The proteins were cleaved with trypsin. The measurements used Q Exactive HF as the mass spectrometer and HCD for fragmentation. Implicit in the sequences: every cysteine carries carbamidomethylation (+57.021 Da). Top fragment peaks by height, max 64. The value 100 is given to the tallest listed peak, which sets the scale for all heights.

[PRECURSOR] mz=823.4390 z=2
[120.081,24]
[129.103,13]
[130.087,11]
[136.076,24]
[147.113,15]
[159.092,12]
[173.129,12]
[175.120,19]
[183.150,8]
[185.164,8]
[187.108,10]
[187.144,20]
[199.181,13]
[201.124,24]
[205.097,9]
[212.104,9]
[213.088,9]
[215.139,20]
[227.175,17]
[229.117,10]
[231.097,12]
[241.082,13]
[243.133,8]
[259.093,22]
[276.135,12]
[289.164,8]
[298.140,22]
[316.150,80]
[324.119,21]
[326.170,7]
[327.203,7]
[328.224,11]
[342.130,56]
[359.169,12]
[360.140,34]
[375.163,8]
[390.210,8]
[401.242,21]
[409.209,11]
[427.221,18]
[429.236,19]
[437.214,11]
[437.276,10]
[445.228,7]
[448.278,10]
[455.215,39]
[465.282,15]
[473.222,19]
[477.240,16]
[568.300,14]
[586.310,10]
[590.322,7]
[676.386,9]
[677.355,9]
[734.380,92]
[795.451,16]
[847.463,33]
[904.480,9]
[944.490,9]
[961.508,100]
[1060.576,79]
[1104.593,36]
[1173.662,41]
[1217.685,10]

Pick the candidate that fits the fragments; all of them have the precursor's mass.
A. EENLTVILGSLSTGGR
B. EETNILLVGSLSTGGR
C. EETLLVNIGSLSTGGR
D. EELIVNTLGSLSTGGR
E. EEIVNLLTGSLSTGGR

Chosen: C (EETLLVNIGSLSTGGR). Matches among the b and y ions: 9 for A, 9 for B, 15 for C, 9 for D and 8 for E.

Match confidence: good
Peak annotations: {"y1": 175.120, "y3": 289.164, "y4": 390.210, "y5": 477.240, "y6": 590.322, "y7": 677.355, "y8": 734.380, "y9": 847.463, "y10": 961.508, "y11": 1060.576, "y12": 1173.662, "b2": 259.093, "b3": 360.140, "b4": 473.222, "b5": 586.310, "y10-NH3": 944.490, "b2-H2O": 241.082, "b3-H2O": 342.130, "b4-H2O": 455.215, "b5-H2O": 568.300, "a2": 231.097, "a4": 445.228, "internal SL-CO": 173.129, "internal TL-CO": 187.144, "internal LL-CO": 199.181, "internal SL": 201.124, "internal TL": 215.139, "internal LL": 227.175, "internal LVN": 327.203, "internal TLL": 328.224}